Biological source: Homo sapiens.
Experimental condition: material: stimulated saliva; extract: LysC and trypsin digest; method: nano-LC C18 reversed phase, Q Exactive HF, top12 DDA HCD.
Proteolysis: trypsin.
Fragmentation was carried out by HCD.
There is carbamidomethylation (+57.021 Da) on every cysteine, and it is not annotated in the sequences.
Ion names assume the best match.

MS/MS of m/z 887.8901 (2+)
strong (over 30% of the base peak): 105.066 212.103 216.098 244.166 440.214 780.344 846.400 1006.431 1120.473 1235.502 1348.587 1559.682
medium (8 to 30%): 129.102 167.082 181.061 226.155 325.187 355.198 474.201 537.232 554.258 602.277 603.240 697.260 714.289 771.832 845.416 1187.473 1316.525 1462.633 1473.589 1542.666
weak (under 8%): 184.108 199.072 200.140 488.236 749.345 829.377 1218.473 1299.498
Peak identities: y2 = 244.166; y4 = 488.236; y5 = 602.277; y6 = 749.345; y7 = 846.400; y8 = 1006.431; y9 = 1120.473; y10 = 1235.502; y11 = 1348.587; y12 = 1462.633; y13 = 1559.682; y13++ = 780.344; b2 = 216.098; y1-H2O = 129.102; y2-H2O = 226.155; y3-H2O = 355.198; y7-NH3 = 829.377; y10-NH3 = 1218.473; y13-NH3 = 1542.666; y13-NH3++ = 771.832; b2-NH3 = 199.072; int(PN-CO) = 184.108; int(PN) = 212.103; int(PNL) = 325.187; int(PNLD) = 440.214; int(PFND) = 474.201; int(PNLDN) = 554.258; int(PFNDQ(+0.98)) = 603.240; int(PNLDNC) = 714.289
Likeliest peptide: SQPNLDNCPFNDQ(+0.98)PK
How sure: 95%
Alternatives: SQPNLDNCPFN(+0.98)DQPK 5%
PTMs: deamidation on Q13
Calculated mass: 1773.7628 Da
Source protein: Cystatin-D (CST5, P28325)
Protein positions: 98-112
Organism: Homo sapiens
Neutral mass: 1773.766 Da